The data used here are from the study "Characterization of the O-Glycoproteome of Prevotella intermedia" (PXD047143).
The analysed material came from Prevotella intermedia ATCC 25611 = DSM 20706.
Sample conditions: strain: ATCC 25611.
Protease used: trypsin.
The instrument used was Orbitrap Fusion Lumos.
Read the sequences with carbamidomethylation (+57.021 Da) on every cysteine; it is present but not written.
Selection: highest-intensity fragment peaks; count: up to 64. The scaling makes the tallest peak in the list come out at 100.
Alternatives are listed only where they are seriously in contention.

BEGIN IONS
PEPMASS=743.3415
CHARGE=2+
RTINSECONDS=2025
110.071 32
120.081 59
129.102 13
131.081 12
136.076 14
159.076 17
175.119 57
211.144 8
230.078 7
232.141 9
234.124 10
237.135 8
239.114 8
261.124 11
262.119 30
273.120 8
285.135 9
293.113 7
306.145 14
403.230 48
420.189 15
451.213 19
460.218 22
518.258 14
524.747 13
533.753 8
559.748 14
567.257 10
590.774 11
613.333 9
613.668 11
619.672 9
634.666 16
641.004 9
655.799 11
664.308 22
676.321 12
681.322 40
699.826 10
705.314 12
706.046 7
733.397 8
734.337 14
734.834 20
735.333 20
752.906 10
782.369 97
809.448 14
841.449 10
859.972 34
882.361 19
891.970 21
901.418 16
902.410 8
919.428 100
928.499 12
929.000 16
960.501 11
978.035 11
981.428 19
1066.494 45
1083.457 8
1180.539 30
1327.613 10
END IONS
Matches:
* SAFNFHTYDIDR - high, 99%
Modified residues: none | Calculated monoisotopic mass: 1484.6684 Da | Precursor error: +0.0 ppm | Share of listed intensity explained: 72% | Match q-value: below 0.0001 | Neutral mass: 1484.668 Da
Fragment annotation: y(1) 175.119; y(3) 403.230; y(4) 518.258; y(5) 681.322; y(6) 782.369; y(7) 919.428; y(7) 2+ 460.218; y(8) 1066.494; y(8) 2+ 533.753; y(9) 1180.539; y(9) 2+ 590.774; y(10) 1327.613; y(10) 2+ 664.308; y(11) 2+ 699.826; b(2) 159.076; b(3) 306.145; b(4) 420.189; b(5) 567.257; b(9) 1083.457; y(2)-NH3 273.120; y(7)-H2O 901.418; y(7)-NH3 902.410; y(7)-H2O 2+ 451.213; y(8)-H2O 2+ 524.747; y(10)-NH3 2+ 655.799; a(2) 131.081; precursor-H2O 2+ 734.337; precursor-NH3 2+ 734.834; int. FN-CO 234.124; int. HT 239.114; int. FN 262.119; int. FH 285.135; imm. H 110.071; imm. F 120.081; imm. Y 136.076; precursor-NH3 2+ 13C 735.333